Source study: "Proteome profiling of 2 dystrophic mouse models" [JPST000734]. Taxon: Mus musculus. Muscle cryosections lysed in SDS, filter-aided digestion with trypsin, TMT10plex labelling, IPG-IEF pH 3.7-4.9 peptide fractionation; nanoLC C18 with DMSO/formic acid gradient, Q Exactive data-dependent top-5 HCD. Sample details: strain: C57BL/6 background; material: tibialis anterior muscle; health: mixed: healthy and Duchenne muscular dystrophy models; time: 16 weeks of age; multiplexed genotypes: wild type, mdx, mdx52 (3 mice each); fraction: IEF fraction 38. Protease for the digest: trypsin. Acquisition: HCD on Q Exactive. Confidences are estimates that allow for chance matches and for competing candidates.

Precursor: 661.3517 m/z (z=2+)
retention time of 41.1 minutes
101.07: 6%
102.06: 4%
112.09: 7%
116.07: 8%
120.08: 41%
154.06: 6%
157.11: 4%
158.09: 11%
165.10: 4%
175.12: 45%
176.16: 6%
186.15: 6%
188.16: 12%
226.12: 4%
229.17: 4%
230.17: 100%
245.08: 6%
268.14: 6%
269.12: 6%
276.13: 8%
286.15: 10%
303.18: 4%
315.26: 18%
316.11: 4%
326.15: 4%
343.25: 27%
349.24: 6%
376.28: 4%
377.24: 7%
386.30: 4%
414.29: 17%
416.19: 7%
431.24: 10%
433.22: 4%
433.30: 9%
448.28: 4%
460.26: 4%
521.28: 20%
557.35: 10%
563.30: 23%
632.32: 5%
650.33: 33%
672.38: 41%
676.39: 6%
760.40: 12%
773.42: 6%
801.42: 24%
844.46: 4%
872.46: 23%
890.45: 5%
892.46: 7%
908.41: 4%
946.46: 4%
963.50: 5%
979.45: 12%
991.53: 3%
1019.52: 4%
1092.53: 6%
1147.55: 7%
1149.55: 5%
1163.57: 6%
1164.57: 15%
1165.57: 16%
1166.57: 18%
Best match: (tmt)-LAE(me)DEAFQR 0.90
Elemental formula: C55[13C]4H93N14[15N]O19
Error: +0.9 ppm
Share of listed intensity explained: 67%
Taxon: Mus musculus
Measured neutral mass: 1320.689 Da
Identified fragments: Imm-Q at 101.07, Imm-E at 102.06, Imm-R-NH3 at 112.09, Imm-F at 120.08, y1-H2O at 157.11, y1-NH3 at 158.09, y1 at 175.12, whole tag at 230.17, internal DE at 245.08, internal FQ at 276.13, y2-NH3 at 286.15, y2 at 303.18, a1 at 315.26, internal DEA at 316.11, b1 at 343.25, a2 at 386.30, b2 at 414.29, y3-NH3 at 433.22, y4 at 521.28, b3 at 557.35, y5-H2O at 632.32, y5 at 650.33, b4 at 672.38, a5 at 773.42, b5 at 801.42, a6 at 844.46, b6 at 872.46, y7 at 908.41, y8 at 979.45, a7 at 991.53, b7 at 1019.52